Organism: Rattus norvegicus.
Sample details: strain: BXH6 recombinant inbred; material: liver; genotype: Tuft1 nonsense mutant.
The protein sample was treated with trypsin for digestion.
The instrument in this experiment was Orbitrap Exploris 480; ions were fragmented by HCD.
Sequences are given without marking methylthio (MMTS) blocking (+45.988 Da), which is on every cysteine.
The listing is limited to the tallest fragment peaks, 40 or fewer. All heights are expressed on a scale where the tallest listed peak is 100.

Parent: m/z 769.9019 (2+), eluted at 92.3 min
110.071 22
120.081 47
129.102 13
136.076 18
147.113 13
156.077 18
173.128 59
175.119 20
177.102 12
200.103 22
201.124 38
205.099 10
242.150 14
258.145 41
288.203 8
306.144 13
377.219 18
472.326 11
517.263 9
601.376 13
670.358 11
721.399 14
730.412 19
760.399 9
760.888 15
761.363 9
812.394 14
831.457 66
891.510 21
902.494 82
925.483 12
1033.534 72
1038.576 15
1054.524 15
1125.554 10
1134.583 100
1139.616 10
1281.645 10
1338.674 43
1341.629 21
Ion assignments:
- 175.12: y1+
- 288.20: y2+
- 472.33: y4+
- 730.41: y6+
- 831.46: y7+
- 902.49: y8+
- 1033.53: y9+
- 1134.58: y10+
- 1281.65: y11+
- 1338.67: y12+
- 201.12: b2+
- 258.15: b3+
- 173.13: a2+
- 760.89: precursor-H2O++
- 177.10: int GF-CO
- 205.10: int GF
- 306.14: int GFT
- 120.08: immonium F
Sequence: SLGFTMATEEAIIR (near certain, 99%)
Modified residues: none; Molecular formula: C67H111N17O22S; Theoretical neutral mass: 1537.7810 Da; Share of listed intensity explained: 67%; Bond coverage: 10 of 13; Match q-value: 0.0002; Source protein: Major vault protein (Mvp, A6I9J8); Location: 6-19; Protein's organism: Rattus norvegicus; Neutral mass: 1537.789 Da; Residues the ladder does not order: S1-L2, A11-I12
Probably mixed in: AQDTAELFFEDVR (2+), giving b2+ 200.10, y6+ 812.39, y7+ 925.48, y8+ 1054.52, y9+ 1125.55, y11+ 1341.63